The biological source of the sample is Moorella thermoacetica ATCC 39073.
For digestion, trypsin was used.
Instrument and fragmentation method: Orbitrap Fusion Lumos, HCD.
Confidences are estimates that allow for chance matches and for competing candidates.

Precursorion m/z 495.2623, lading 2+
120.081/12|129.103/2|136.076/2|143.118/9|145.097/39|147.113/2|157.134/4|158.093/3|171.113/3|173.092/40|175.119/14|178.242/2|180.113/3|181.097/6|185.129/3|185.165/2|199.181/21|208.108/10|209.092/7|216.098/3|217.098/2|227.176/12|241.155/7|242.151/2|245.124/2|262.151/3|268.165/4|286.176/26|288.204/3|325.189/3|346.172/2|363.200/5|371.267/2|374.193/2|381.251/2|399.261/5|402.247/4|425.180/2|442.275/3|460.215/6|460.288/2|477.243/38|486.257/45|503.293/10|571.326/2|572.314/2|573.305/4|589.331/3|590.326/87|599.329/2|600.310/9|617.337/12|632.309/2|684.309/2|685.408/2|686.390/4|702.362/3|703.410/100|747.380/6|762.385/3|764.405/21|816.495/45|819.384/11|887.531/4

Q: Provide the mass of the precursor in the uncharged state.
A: It comes to 988.510 Da, via (m/z − 1.00728) × 2.

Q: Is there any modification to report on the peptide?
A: No, nothing to report.

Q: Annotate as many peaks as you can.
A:
y1 +R	175.119
y2 +L	288.204
y3 +N	402.247
y4 +T	503.293
y5 +N	617.337
y6 +F	764.405
y1-NH3	158.093
y5-H2O	599.329
y5-NH3	600.310
y6-NH3	747.380
y6-NH3++	374.193
b2-H2O	208.108
b2-NH3	209.092
b6-H2O	684.309
prec-H2O++	486.257
immonium F	120.081

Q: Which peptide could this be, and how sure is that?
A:
1. QPFNTNLR	0.99
Apparently also in the isolation window: TAILINTSR, 2+, precursor 494.79. Ions: b2 173.092, y2 262.151, b3 286.176, y3 363.200, b4 399.261, y4 477.243, y5 590.326, y6 703.410, y7 816.495, y8 887.531